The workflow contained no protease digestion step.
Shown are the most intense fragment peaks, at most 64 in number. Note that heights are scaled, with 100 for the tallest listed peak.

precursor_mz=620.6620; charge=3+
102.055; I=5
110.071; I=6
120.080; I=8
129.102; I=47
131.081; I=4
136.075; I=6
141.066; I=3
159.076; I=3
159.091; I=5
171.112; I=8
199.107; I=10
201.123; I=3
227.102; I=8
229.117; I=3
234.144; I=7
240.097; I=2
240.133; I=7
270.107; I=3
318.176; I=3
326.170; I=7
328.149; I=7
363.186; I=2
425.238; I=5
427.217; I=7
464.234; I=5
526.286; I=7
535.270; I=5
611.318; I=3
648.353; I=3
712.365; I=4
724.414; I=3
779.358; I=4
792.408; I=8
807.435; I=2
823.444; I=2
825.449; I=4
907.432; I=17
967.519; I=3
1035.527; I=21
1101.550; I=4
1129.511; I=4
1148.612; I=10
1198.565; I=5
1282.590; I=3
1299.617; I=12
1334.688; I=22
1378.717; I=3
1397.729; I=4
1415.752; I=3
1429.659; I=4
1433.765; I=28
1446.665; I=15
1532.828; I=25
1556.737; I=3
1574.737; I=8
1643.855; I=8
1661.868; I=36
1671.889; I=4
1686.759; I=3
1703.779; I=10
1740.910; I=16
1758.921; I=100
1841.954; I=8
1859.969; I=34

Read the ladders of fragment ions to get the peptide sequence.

The 3+ precursor at m/z 620.6620 corresponds to a neutral mass of 1858.964 Da.

The y ladder begins at 19.018 (water plus a proton) and is read from the C-terminus:
y2 234.144: +215.126 = a gap that could be K + S
y3 363.186: +129.042 = E
y4 464.234: +101.048 = T
y5 535.270: +71.036 = A
y6 648.353: +113.083 = L/I
y8 792.408: +144.055 = a gap that could be G + S
y9 907.432: +115.024 = D
y10 1035.527: +128.095 = K
y11 1148.612: +113.085 = L/I
y12 1334.688: +186.076 = W
y13 1433.765: +99.077 = V
y14 1532.828: +99.063 = V
y15 1661.868: +129.040 = E
y16 1758.921: +97.053 = P
Delta (MH+ - last y): 101.05 = T

We read the b series from the N-terminus, starting from a proton (1.007):
b2 199.107: +198.100 = a gap that could be P + T
b3 328.149: +129.042 = E
b4 427.217: +99.068 = V
b5 526.286: +99.069 = V
b6 712.365: +186.079 = W
b7 825.449: +113.084 = L/I

These steps get as far as TPEVVWLKD[144.055 Da]LATE[215.126 Da], leaving the gaps open. L = Leu or Ile.

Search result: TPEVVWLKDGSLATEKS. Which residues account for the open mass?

- GS: calculated 144.053, observed 144.055
- KS: calculated 215.127, observed 215.126
Total: 1858.968 Da calculated, 1858.964 Da from the precursor.

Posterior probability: 99%
Identified fragments: 102.055 imm(E) | 159.091 imm(W) | 171.112 a2 | 199.107 b2 | 201.123 int. SL | 227.102 int. PE | 229.117 int. EV | 234.144 y2 | 326.170 int. PEV | 328.149 b3 | 363.186 y3 | 425.238 int. PEVV | 427.217 b4 | 464.234 y4 | 526.286 b5 | 535.270 y5 | 611.318 int. PEVVW | 648.353 y6 | 712.365 b6 | 792.408 y8 | 807.435 b7-H2O | 825.449 b7 | 907.432 y9 | 1035.527 y10 | 1148.612 y11 | 1334.688 y12 | 1415.752 y13-H2O | 1433.765 y13 | 1532.828 y14 | 1643.855 y15-H2O | 1661.868 y15 | 1740.910 y16-H2O | 1758.921 y16 | 1859.969 p
Probable co-eluting peptide: GTEQFTAMRDLYMKNG (3+, m/z 621.29): 159.076 b2 | 318.176 y3 | 1198.565 y10 | 1299.617 y11 | 1574.737 y13 | 1703.779 y14